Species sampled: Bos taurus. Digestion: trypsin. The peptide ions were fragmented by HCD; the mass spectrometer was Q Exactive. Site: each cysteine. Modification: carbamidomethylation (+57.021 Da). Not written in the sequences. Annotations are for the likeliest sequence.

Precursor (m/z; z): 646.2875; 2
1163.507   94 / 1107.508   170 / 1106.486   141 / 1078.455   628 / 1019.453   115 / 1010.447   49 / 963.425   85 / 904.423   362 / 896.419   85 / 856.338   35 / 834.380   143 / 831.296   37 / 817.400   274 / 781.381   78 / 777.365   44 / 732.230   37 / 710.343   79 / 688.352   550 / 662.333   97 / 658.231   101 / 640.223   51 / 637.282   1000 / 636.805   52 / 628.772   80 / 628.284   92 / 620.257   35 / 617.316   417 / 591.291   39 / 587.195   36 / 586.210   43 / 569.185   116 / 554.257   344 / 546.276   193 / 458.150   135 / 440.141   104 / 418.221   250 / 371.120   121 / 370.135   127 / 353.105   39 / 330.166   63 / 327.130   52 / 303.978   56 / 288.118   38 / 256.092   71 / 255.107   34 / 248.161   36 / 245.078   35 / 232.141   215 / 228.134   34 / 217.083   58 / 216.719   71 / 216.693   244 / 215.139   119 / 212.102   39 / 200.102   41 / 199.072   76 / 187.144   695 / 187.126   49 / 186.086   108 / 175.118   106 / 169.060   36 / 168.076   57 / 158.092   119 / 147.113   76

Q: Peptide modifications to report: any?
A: No, there is none to report.

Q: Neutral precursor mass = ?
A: 1290.560 Da, which is the difference m/z − 1.00728 multiplied by 2.

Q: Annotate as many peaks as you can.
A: p-H2O++ = 637.282 | y6 = 688.352 | y5 = 617.316 | y8 = 904.423 | y7 = 817.400 | y3 = 418.221 | y2 = 232.141 | y4 = 546.276 | y10 = 1106.486 | b5-NH3 = 458.150 | b4-H2O = 370.135 | b4-NH3 = 371.120 | a2 = 158.092 | y9 = 1019.453 | b2 = 186.086 | y1 = 175.118 | b7-NH3 = 658.231 | y11 = 1163.507 | SE-H2O internal = 199.072 | b3-NH3 = 256.092 | SE internal = 217.083 | b2-H2O = 168.076 | b6-H2O = 586.210 | AQ internal = 200.102 | SEA internal = 288.118 | b2-NH3 = 169.060 | b6-NH3 = 587.195 | b9-H2O = 856.338 | b3-H2O = 255.107

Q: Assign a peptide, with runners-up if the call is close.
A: QGSDSEAAQWGR (very high, 99%)

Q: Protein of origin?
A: NADH:ubiquinone oxidoreductase subunit V3 (NDUFV3, A0A3Q1N7L1), residues 172 to 183.

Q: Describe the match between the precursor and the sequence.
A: From the calculated m/z, 646.2867, an error of +1.2 ppm follows.

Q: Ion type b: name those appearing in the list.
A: b2.